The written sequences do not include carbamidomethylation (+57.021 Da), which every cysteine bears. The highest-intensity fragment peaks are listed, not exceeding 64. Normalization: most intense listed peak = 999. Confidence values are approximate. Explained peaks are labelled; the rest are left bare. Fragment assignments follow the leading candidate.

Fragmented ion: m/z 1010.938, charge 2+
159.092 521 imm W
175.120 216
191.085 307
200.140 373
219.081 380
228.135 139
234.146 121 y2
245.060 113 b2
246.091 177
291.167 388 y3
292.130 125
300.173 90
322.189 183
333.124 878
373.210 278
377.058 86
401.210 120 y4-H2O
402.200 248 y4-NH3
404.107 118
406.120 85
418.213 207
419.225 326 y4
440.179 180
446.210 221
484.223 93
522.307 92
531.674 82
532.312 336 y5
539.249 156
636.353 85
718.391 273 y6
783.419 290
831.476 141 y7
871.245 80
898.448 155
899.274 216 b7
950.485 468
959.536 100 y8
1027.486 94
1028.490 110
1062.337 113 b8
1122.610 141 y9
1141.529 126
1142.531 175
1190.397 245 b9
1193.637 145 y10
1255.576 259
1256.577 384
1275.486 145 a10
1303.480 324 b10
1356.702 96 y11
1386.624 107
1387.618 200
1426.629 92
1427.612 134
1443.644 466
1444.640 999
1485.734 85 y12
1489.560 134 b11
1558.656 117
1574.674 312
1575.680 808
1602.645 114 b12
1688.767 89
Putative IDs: {"M[+15.9949]N[-17.0265]CMEYAYQLWLQGSK": "low", "MN[-17.0265]CM[+15.9949]EYAYQLWLQGSK": "very low"}
Too few site-determining ions to place the modification firmly.
Measured neutral mass: 2019.861 Da

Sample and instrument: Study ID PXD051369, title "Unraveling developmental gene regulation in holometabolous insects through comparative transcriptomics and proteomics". Sampled organism(s): Bombyx mori. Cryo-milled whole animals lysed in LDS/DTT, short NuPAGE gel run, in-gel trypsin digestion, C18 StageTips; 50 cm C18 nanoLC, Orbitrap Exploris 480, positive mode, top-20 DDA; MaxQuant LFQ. Sample conditions: material: whole animal; time: pupa, day 3 post-pupation; stage: pupa. Cleaved with trypsin. Precursors were fragmented using HCD; instrument: Orbitrap Exploris 480.